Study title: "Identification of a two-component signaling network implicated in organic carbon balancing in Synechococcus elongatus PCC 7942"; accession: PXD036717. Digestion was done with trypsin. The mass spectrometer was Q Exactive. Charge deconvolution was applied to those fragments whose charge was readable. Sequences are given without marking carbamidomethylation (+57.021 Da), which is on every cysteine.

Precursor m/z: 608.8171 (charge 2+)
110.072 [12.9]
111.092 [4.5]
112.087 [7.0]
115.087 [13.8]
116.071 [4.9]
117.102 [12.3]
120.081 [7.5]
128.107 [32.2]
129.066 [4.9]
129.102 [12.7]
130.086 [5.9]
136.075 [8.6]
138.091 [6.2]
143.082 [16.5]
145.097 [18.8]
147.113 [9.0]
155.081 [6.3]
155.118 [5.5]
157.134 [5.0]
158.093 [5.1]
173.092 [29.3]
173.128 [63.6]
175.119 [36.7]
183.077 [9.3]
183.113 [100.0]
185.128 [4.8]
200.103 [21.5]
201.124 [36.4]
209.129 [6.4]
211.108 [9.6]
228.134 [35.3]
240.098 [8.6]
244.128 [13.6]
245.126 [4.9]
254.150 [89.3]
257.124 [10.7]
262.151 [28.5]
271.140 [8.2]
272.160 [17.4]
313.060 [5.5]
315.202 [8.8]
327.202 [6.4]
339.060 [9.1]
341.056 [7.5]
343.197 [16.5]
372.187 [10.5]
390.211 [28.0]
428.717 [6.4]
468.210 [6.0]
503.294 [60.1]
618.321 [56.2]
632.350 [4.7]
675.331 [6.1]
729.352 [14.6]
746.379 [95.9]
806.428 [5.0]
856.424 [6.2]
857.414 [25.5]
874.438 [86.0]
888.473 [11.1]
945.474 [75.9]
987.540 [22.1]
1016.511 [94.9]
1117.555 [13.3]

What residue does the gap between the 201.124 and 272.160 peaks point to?
Observed 71.036, residue mass 71.037, matched to alanine (A).

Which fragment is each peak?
{"y1": 175.119, "y2": 262.151, "y3": 390.211, "y4": 503.294, "y5": 618.321, "y6": 746.379, "y7": 874.438, "y8": 945.474, "y9": 1016.511, "y10": 1117.555, "b2": 201.124, "b3": 272.160, "b4": 343.197, "y1-NH3": 158.093, "y2-NH3": 245.126, "y6-NH3": 729.352, "y7-H2O": 856.424, "y7-NH3": 857.414, "y7-H2O++": 428.717, "b2-H2O": 183.113, "b3-H2O": 254.150, "a2": 173.128, "a4": 315.202, "int. AA-CO": 115.087, "int. AA": 143.082, "int. TA-CO": 145.097, "int. TA-H2O": 155.081, "int. TA": 173.092, "int. AQ": 200.103, "int. TAA": 244.128, "int. QQ": 257.124, "int. AAQ": 271.140, "int. TAAQ": 372.187, "imm R-NH3": 112.087}

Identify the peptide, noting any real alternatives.
VTAAQQDLQSR, probability 0.99

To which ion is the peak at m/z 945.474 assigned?
The m/z 945.474 peak is y8, meaning the last 8 residues (AQQDLQSR), charge 1+.

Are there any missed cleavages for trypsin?
It has none.